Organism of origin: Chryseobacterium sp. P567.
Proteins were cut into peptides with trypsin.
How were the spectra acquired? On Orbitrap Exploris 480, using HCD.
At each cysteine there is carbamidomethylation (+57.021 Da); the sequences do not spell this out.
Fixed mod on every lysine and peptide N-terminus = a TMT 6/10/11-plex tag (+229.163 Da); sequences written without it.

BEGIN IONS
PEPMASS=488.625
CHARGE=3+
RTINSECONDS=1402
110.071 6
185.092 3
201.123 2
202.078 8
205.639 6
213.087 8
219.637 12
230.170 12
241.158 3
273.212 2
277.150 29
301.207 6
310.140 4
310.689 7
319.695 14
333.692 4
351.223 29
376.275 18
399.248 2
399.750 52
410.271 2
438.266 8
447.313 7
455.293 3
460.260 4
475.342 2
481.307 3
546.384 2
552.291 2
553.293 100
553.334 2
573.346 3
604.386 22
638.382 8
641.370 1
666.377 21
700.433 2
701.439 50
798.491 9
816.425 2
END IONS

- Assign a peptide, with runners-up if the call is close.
  AHDIPPDLK
Match confidence: 99%

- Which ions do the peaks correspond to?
  immonium H (110.071), internal-PD-CO (185.092), internal-PD (213.087), b2++ (219.637), intact tag (230.170), a1 (273.212), b3++ (277.150), b1 (301.207), internal-PPD (310.140), b4++ (333.692), y4++ (351.223), y1 (376.275), y5++ (399.750), a2 (410.271), b2 (438.266), b3 (553.293), y3 (604.386), a4 (638.382), b4 (666.377), y4 (701.439), y5 (798.491)

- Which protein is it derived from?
  Probable potassium transport system protein Kup (kup, A0A411DJY2, Chryseobacterium indologenes), residues 583 to 591.

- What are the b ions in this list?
  b1, b2, b3 and b4.

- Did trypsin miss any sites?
  No missed sites.

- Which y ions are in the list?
  y1, y3, y4 and y5.